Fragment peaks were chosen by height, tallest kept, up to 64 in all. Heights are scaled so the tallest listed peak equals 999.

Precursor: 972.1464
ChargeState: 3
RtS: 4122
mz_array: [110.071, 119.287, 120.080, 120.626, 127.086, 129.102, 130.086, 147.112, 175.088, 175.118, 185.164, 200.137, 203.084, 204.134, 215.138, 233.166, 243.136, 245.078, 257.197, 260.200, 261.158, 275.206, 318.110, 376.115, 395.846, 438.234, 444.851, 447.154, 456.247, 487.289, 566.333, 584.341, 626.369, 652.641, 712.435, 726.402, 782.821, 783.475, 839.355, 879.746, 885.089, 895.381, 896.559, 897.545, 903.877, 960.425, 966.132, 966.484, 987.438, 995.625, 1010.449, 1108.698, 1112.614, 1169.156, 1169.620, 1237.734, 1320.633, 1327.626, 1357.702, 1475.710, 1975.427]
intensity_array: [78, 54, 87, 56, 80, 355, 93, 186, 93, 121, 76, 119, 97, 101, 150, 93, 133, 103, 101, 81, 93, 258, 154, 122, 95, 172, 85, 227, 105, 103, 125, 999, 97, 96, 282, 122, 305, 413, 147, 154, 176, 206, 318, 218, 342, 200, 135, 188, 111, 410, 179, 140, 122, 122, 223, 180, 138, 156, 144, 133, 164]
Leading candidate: AMDEMN(+0.98)GKEIEGEEIEIVLAKPPDKK, 75%
Peak annotations:
129.102 y1-H2O
130.086 y1-NH3
147.112 y1
175.088 a2
200.137 internal AK
203.084 b2
215.138 internal EI-CO
243.136 internal EI
245.078 internal DE
257.197 y2-H2O
275.206 y2
318.110 b3
376.115 internal MDE
438.234 internal KPPD
447.154 b4
487.289 y4
566.333 y5-H2O
584.341 y5
712.435 y6
782.821 b14++
783.475 y7
839.355 b15++
896.559 y8
903.877 b16++
960.425 b17++
966.132 parent-H2O+++
966.484 parent-NH3+++
995.625 y9
1108.698 y10
1237.734 y11
1320.633 b24++

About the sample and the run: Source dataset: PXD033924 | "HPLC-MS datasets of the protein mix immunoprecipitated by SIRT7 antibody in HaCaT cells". The sample comes from Homo sapiens. Sample details: strain: HaCaT; material: keratinocyte cell lysate; medium: DMEM with 10% fetal bovine serum. Peptides were generated by digestion with trypsin. MS2 spectra: HCD, acquired on Orbitrap Fusion.